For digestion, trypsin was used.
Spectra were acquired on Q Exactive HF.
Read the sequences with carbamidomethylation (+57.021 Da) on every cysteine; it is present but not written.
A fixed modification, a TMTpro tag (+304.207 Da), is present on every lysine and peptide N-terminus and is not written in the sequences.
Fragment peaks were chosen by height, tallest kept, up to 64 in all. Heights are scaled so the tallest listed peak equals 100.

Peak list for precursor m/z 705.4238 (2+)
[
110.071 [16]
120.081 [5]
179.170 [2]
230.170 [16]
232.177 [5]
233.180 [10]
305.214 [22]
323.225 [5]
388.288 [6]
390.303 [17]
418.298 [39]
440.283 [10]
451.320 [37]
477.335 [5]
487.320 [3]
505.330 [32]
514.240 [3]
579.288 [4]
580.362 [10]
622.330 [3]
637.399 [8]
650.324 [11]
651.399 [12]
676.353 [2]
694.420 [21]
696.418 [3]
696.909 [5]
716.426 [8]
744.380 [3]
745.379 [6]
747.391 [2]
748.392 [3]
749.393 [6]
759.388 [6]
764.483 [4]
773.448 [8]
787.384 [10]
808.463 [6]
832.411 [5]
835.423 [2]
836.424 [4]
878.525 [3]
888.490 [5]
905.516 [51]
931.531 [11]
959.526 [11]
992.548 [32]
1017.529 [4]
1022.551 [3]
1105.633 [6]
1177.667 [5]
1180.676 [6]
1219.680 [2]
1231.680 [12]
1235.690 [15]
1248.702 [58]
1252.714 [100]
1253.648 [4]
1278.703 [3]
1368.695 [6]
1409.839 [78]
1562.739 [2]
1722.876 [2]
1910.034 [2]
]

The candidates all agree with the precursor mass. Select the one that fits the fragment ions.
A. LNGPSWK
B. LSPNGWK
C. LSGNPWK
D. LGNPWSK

B, i.e. LSPNGWK. Matches (b and y ions) = 6 for A, 11 for B, 8 for C and 4 for D.

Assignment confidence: 99%
Peak annotations:
mz,ion
305.214,intact tag
390.303,a1
418.298,b1
451.320,y1
477.335,a2
487.320,b2-18
505.330,b2
637.399,y2
694.420,y3
696.418,p-18^2
696.909,p-17^2
716.426,b4
773.448,b5
808.463,y4
888.490,y5-17
905.516,y5
931.531,a6
959.526,b6
992.548,y6
1409.839,p